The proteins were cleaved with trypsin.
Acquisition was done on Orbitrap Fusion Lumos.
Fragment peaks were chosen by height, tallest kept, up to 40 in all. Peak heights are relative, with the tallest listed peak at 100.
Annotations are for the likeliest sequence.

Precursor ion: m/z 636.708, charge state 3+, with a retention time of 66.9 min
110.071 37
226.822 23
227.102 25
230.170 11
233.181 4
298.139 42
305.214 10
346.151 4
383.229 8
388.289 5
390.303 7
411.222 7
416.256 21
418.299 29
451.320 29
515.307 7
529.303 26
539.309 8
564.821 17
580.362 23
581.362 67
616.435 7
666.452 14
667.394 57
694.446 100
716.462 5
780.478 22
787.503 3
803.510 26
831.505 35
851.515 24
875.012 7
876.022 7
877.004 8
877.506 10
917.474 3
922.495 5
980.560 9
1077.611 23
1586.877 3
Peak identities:
mz,ion
451.320,y1 +K[TMTpro]
580.362,y2 +E
667.394,y3 +S
780.478,y4 +L
851.515,y5 +A
980.560,y6 +E
1077.611,y7 +P
539.309,y7^2
418.299,b1 +[TMTpro]-L
581.362,b2 +Y
694.446,b3 +L
831.505,b4 +H
416.256,b4^2
529.303,b6^2 +PE
564.821,b7^2 +A
390.303,a1
666.452,a3
803.510,a4
227.102,internal PE
298.139,internal PEA
411.222,internal PEAL
110.071,imm H
305.214,tag ion
Interpretation: [TMTpro]-LYLHPEALSEK[TMTpro] - near certain, 99%
Mods: a TMTpro tag on the N-terminus and a TMTpro tag on K11 | Elemental formula: C76[13C]14H144N16[15N]4O24 | Matched intensity: 85% | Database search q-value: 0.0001 | Precursor neutral mass: 1907.102 Da | Order not shown by the fragments: none